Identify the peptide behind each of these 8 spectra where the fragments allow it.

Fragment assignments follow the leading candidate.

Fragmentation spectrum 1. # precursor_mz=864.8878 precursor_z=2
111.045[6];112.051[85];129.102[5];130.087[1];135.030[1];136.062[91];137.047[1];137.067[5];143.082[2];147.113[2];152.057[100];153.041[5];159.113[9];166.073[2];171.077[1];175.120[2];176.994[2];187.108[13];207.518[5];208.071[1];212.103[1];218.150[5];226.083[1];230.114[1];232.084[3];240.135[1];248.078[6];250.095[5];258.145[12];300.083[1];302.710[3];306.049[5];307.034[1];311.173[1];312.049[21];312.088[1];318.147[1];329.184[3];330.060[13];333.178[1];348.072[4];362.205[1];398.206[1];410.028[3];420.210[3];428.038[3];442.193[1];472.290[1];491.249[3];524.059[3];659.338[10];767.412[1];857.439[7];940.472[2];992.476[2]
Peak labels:
- y1-H2O+, 129.102
- y1-NH3+, 130.087
- y1+, 147.113
- a2+, 159.113
- b2+, 187.108
- y2+, 218.150
- b3-H2O+, 240.135
- b3+, 258.145
- b4-H2O+, 311.173
- b4+, 329.184
- y3+, 333.178
- b5-H2O+, 398.206
- y4+, 420.210
- y5+, 491.249
- y7+, 659.338
- y9+, 857.439
- y10-H3PO4+, 940.472
Candidate: SVAASTSST[+79.9663]PTPAASDAK
Estimated probability: 0.65
Other possibilities: SVAASTSS[+79.9663]TPTPAASDAK, 0.15; SVAASTS[+79.9663]STPTPAASDAK, 0.05; SVAAS[+79.9663]TSSTPTPAASDAK, 0.05
Protein's organism: Neurospora crassa

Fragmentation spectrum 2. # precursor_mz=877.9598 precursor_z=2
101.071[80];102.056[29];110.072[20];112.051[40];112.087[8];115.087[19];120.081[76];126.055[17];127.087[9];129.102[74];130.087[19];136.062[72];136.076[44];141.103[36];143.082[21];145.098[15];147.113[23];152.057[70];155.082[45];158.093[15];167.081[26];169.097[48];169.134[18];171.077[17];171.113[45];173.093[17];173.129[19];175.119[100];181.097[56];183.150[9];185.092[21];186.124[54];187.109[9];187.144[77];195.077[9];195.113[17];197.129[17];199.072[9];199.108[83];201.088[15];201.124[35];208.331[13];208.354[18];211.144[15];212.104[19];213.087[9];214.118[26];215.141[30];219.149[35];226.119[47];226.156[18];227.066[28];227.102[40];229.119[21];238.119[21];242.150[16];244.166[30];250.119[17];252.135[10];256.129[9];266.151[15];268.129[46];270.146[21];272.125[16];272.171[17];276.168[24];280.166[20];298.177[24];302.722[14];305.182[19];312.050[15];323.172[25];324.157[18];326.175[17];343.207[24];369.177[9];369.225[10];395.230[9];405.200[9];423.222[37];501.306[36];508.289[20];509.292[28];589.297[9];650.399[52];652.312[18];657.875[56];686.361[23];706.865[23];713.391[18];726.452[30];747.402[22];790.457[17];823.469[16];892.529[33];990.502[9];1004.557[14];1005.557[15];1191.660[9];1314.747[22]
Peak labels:
- imm. Q, 101.071
- imm. E, 102.056
- y1-H2O+, 129.102
- y1-NH3+, 130.087
- y1+, 147.113
- y2-H2O+, 186.124
- y2-NH3+, 187.109
- a2+, 187.144
- b2-H2O+, 197.129
- b2+, 215.141
- y3+, 305.182
- b3-NH3+, 326.175
- b4-NH3+, 423.222
- y5+, 501.306
- y13-H3PO4++, 657.875
- y13++, 706.865
- y7+, 726.452
- b7-H2O+, 747.402
- y9-H3PO4+, 892.529
- y9+, 990.502
- y13-H3PO4+, 1314.747
Candidate: TLQPPEVPS[+79.9663]PKPVTGK
Estimated probability: 0.90
Formula: C76H128N19O26P; Mass error: +2.0 ppm; Explained intensity: 26%; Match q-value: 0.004; Protein's organism: Neurospora crassa

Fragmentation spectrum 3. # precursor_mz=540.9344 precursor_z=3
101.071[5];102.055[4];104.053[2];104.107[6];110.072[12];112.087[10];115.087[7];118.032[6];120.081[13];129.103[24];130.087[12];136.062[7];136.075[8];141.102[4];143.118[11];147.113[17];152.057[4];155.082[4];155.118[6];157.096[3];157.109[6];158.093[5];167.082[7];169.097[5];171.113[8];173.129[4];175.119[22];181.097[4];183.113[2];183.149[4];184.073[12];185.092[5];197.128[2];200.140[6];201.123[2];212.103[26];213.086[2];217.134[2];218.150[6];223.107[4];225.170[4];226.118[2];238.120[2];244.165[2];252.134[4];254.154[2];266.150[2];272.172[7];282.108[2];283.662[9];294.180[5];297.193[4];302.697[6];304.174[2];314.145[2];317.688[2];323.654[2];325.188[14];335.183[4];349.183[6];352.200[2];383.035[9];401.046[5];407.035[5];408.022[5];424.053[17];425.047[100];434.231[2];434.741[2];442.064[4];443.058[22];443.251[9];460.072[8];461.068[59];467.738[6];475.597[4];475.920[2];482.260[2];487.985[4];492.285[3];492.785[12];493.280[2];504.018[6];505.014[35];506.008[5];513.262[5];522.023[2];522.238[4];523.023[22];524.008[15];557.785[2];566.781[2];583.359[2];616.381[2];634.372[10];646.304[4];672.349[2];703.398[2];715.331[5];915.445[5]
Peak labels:
- imm. E, 102.055
- y1-H2O+, 129.103
- y1-NH3+, 130.087
- a2+, 143.118
- y1+, 147.113
- b2+, 171.113
- y2-H2O+, 200.140
- y2-NH3+, 201.123
- y2+, 218.150
- y6++, 323.654
- y6+, 646.304
- y7-H3PO4+, 715.331
- y9-H3PO4+, 915.445
Candidate: VAPNIITVS[+79.9663]PDSEAK
Estimated probability: 0.65
Other possibilities: VAPNIIT[+79.9663]VSPDSEAK, 0.20
Protein's organism: Neurospora crassa

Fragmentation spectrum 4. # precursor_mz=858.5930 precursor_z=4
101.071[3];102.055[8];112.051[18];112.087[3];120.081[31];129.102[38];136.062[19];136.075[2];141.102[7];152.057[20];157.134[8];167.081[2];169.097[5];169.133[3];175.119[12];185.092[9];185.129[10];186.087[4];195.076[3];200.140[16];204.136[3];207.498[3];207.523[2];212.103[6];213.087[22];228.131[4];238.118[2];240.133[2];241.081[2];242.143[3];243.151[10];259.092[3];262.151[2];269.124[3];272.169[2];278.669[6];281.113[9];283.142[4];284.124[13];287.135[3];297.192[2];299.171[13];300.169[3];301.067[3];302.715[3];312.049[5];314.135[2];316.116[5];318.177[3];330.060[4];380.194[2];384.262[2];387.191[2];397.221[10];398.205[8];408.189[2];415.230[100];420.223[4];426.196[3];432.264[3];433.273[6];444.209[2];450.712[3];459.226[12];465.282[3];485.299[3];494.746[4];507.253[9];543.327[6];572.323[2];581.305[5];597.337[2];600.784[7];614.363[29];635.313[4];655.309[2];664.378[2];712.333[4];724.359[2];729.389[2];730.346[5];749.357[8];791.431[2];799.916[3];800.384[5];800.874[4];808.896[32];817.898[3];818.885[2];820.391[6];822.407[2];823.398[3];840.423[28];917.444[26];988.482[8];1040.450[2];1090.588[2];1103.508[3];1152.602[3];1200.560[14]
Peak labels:
- imm. Q, 101.071
- imm. E, 102.055
- imm. R-NH3, 112.087
- a2+, 157.134
- y1+, 175.119
- b2+, 185.129
- internal-APA, 240.133
- y2+, 262.151
- internal-PAN, 283.142
- internal-PDA, 284.124
- b3+, 299.171
- y4+, 420.223
- y9-NH3++, 450.712
- y9++, 459.226
- y10++, 494.746
- y5+, 507.253
- y12++, 600.784
- y6+, 635.313
- y7+, 749.357
- y8+, 820.391
- y9+, 917.444
- y10+, 988.482
- b10-H3PO4+, 1040.450
- y11+, 1103.508
- y12+, 1200.560
Candidate: IANLDDDDS[+79.9663]VHSTENDQTT[+79.9663]PDAPANQSSASR
Estimated probability: 0.20
Other possibilities: IANLDDDDS[+79.9663]VHS[+79.9663]TENDQTTPDAPANQSSASR, 0.15; IANLDDDDSVHS[+79.9663]TENDQTT[+79.9663]PDAPANQSSASR, 0.10; IANLDDDDS[+79.9663]VHSTENDQT[+79.9663]TPDAPANQSSASR, 0.10

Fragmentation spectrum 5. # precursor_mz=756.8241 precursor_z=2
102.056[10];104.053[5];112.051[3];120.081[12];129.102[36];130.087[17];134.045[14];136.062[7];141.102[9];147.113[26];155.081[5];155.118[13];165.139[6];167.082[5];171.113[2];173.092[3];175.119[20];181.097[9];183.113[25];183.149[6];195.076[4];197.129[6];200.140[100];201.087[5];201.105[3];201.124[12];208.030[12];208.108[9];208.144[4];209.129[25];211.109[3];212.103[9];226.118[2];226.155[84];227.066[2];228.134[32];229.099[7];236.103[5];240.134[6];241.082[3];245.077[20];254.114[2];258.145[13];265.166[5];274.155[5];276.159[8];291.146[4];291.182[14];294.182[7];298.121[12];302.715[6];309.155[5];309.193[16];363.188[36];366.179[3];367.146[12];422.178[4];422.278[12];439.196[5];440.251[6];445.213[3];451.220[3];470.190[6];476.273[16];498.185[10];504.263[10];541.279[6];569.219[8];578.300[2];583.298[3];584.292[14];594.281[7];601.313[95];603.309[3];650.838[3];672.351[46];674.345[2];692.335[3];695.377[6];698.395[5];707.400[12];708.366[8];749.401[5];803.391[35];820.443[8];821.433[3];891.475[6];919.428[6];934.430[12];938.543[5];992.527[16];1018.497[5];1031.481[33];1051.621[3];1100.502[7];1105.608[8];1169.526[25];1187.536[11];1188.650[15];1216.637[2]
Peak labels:
- imm. M, 104.053
- y1+, 175.119
- a2+, 200.140
- b2-NH3+, 211.109
- b2+, 228.134
- y4+, 504.263
- y5-H2O+, 583.298
- y5-NH3+, 584.292
- y5+, 601.313
- y6+, 672.351
- y7+, 803.391
- y8+, 934.430
- y9+, 1031.481
- y10-H3PO4+, 1100.502
- y11-H3PO4+, 1187.536
Candidate: NISS[+79.9663]PMMAPPMTR
Estimated probability: 0.75
Other possibilities: NIS[+79.9663]SPMMAPPMTR, 0.20
Protein's organism: Neurospora crassa

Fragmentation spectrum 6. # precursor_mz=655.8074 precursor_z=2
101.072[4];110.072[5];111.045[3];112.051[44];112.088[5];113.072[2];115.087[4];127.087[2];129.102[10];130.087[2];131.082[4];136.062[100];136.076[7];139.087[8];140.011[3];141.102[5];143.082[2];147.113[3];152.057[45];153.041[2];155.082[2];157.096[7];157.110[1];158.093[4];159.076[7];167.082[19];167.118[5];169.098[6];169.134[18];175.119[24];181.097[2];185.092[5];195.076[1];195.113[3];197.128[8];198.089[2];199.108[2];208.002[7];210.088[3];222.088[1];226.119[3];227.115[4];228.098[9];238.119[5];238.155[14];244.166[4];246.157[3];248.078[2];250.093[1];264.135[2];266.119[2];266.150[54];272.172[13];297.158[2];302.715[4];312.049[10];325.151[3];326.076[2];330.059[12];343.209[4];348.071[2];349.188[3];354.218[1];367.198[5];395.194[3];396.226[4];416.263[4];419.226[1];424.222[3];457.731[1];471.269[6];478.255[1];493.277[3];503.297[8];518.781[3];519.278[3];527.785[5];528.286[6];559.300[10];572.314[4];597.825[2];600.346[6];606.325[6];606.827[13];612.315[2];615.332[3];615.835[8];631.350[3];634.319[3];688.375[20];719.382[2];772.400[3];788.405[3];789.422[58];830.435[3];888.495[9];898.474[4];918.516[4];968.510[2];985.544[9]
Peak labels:
- imm. Q, 101.072
- imm. R-NH3, 112.088
- a2+, 131.082
- y1-H2O+, 157.110
- y1-NH3+, 158.093
- b2+, 159.076
- y1+, 175.119
- b3-H3PO4+, 228.098
- y2+, 246.157
- b4-H3PO4+, 325.151
- b3+, 326.076
- y4+, 416.263
- b5-H3PO4+, 424.222
- y10++, 493.277
- y5+, 503.297
- y11-H3PO4++, 527.785
- y11-H3PO4++ iso1, 528.286
- p-H3PO4++, 606.827
- y6+, 631.350
- y7+, 688.375
- y8-NH3+, 772.400
- y8+, 789.422
- y9+, 888.495
- y10-NH3+, 968.510
- y10+, 985.544
Candidate: SAS[+79.9663]PVTGQSGLAR
Estimated probability: 0.95
Formula: C50H88N17O22P; Mass error: -1.9 ppm; Explained intensity: 27%; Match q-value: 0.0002; Protein's organism: Neurospora crassa

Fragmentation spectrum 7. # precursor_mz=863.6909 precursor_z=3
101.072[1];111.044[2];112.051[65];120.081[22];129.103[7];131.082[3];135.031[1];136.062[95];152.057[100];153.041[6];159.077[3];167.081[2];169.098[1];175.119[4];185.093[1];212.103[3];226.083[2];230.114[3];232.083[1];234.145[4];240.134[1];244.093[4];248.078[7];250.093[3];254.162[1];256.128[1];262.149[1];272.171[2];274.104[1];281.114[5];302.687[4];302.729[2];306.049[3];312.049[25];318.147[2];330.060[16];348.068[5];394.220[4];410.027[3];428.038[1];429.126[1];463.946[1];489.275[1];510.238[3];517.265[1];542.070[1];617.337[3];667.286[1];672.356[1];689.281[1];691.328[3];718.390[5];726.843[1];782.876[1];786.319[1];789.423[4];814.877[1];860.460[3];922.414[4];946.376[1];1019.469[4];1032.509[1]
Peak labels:
- imm. Q, 101.072
- y1-H2O+, 129.103
- a2+, 131.082
- b2+, 159.077
- y2+, 234.145
- b3+, 274.104
- y11++, 510.238
- y7+, 667.286
- y10+, 922.414
- y11+, 1019.469
Candidate: SADQSTAGDTQIGNGS[+79.9663]PPSAGSSSDSK
Estimated probability: 0.45
Other possibilities: SADQS[+79.9663]TAGDTQIGNGSPPSAGSSSDSK, 0.05

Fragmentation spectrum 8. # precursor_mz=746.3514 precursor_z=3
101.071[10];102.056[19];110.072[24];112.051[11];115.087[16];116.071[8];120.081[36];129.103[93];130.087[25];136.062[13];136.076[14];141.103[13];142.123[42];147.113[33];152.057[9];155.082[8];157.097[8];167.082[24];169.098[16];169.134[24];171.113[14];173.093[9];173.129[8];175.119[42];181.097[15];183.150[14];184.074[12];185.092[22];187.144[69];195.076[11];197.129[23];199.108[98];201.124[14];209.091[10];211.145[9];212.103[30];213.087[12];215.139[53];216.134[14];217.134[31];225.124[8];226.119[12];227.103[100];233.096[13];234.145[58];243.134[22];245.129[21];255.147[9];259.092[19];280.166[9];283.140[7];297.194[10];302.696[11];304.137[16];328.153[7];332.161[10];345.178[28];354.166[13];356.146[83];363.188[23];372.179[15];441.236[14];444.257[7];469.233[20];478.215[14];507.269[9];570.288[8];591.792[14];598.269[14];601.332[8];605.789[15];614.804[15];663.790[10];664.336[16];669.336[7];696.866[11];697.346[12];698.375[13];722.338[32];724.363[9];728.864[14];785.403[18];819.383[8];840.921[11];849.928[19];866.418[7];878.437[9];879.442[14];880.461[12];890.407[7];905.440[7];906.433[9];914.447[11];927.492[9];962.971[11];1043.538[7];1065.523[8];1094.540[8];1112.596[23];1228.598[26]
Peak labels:
- imm. E, 102.056
- imm. F, 120.081
- y1-H2O+, 129.103
- y1-NH3+, 130.087
- y1+, 147.113
- y3-H2O++, 173.093
- a2+, 187.144
- b2-H2O+, 197.129
- b2+, 215.139
- y2-H2O+, 216.134
- y2+, 234.145
- y5-H2O++, 304.137
- internal-TPE, 328.153
- internal-SPF, 332.161
- y3-H2O+, 345.178
- internal-EEI-H2O, 354.166
- internal-PEE, 356.146
- y3+, 363.188
- internal-EEI, 372.179
- b4+, 441.236
- internal-PEEI, 469.233
- y4+, 478.215
- internal-PEEIE, 598.269
- y11-H3PO4++, 614.804
- y11++, 663.790
- y12-H3PO4++, 664.336
- internal-PEEIEV, 697.346
- y6+, 722.338
- y13-H3PO4++, 728.864
- y14-H3PO4++, 785.403
- y15-H3PO4++, 849.928
- y16-H3PO4++, 914.447
- y17-H3PO4++, 962.971
- y11-H3PO4+, 1228.598
Candidate: ITPEEIEVPRS[+79.9663]PSPFDESK
Estimated probability: 0.60
Other possibilities: ITPEEIEVPRSPS[+79.9663]PFDESK, 0.40
Protein's organism: Neurospora crassa

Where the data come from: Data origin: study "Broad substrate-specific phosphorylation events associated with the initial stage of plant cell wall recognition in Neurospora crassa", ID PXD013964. Species of origin: Neurospora crassa. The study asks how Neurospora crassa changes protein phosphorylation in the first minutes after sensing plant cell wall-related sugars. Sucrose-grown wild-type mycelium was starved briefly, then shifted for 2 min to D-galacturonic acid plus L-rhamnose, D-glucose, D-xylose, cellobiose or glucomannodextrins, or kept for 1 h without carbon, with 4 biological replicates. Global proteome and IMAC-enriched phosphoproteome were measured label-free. Cleaved with trypsin. Spectra were acquired on Q Exactive.